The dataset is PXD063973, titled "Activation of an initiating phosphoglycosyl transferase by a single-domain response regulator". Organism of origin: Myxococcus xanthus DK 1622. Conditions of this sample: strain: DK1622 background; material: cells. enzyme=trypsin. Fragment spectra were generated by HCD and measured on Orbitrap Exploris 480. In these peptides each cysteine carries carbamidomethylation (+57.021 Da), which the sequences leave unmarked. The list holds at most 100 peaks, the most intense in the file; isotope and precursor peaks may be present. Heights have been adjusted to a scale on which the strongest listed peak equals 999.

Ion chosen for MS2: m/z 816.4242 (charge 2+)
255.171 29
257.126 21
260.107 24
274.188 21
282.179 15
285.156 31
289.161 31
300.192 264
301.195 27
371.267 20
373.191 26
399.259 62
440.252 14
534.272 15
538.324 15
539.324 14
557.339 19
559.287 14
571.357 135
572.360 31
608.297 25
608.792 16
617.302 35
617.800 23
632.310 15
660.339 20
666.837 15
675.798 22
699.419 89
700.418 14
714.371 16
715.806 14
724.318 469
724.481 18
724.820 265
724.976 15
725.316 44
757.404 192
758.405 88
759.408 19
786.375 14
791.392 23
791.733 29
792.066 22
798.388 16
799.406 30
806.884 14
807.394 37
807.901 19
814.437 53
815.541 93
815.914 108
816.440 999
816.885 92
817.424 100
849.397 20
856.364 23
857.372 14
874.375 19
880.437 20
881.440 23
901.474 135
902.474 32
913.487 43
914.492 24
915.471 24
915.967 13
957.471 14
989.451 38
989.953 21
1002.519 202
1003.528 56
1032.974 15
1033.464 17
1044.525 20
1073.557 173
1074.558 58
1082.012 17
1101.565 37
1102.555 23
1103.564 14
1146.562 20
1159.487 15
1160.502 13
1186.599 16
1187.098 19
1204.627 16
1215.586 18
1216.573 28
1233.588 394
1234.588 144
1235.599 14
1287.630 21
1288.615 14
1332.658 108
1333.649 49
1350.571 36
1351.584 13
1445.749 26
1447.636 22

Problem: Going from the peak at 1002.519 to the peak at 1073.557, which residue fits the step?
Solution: A residue mass of 71.037, that of alanine (A), matches the observed gap of 71.038.

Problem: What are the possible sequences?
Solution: SVLVCATSDQPSLVR, probability 99%

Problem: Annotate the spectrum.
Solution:
int VC: 260.107
y2+: 274.188
b3-H2O+: 282.179
b3+: 300.192
b3+ isotope: 301.195
a4+: 371.267
int LVC: 373.191
b4+: 399.259
b5+: 559.287
y5+: 571.357
y5+ isotope: 572.360
y11-H2O++: 608.297
y11-NH3++: 608.792
y11++: 617.302
y11++ isotope: 617.800
y12++: 666.837
y6+: 699.419
y6+ isotope: 700.418
y13-H2O++: 714.371
y7+: 814.437
y8+: 901.474
y8+ isotope: 902.474
y9+: 1002.519
y9+ isotope: 1003.528
y10+: 1073.557
y10+ isotope: 1074.558
y11-H2O+: 1215.586
y11-NH3+: 1216.573
y11+: 1233.588
y11+ isotope: 1234.588
y11+ 2nd isotope: 1235.599
y12+: 1332.658
y13+: 1445.749

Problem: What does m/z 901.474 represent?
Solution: The peak at m/z 901.474 is y8+: the last 8 residues (SDQPSLVR), charge 1+.

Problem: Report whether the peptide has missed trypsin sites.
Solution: No, none.

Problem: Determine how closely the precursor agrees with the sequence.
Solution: With a calculated m/z of 816.4247, the error comes to -0.6 ppm.